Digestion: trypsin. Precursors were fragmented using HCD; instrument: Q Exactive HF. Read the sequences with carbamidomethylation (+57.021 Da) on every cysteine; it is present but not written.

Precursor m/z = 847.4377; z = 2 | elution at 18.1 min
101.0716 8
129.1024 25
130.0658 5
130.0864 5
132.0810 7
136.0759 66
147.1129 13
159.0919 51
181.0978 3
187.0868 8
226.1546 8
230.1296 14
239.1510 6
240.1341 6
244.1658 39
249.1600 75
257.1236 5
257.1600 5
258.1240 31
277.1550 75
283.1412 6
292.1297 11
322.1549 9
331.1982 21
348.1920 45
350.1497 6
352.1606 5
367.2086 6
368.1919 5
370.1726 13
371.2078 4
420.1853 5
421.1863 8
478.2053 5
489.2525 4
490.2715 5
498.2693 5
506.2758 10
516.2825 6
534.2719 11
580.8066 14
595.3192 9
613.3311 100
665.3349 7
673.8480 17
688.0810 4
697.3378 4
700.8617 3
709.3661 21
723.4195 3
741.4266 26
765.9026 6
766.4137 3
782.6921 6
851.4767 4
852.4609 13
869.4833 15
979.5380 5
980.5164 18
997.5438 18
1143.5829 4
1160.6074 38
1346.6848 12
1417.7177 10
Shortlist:
* YLAWYQQKPGQSPK (0.99)
Modified residues: none; Cleavages seen: 12 of 13; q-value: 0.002; Precursor neutral mass: 1692.861 Da; Specificity: one end was not made by the enzyme
Fragment annotation:
147.1129 → y1
244.1658 → y2
331.1982 → y3
516.2825 → y5
613.3311 → y6
741.4266 → y7
869.4833 → y8
997.5438 → y9
1160.6074 → y10
580.8066 → y10^2
1346.6848 → y11
673.8480 → y11^2
1417.7177 → y12
709.3661 → y12^2
765.9026 → y13^2
277.1550 → b2
348.1920 → b3
534.2719 → b4
697.3378 → b5
129.1024 → y1-H2O
130.0864 → y1-NH3
226.1546 → y2-H2O
498.2693 → y5-H2O
595.3192 → y6-H2O
723.4195 → y7-H2O
851.4767 → y8-H2O
852.4609 → y8-NH3
979.5380 → y9-H2O
980.5164 → y9-NH3
490.2715 → y9-H2O^2
1143.5829 → y10-NH3
665.3349 → y11-NH3^2
249.1600 → a2
506.2758 → a4
230.1296 → internal AW-CO
257.1236 → internal QQ
257.1600 → internal QK
258.1240 → internal AW
283.1412 → internal PGQ
292.1297 → internal YQ
322.1549 → internal WY-CO
350.1497 → internal WY
370.1726 → internal PGQS
371.2078 → internal LAW
420.1853 → internal YQQ
421.1863 → internal AWY
478.2053 → internal WYQ
101.0716 → Imm-Q
136.0759 → Imm-Y
159.0919 → Imm-W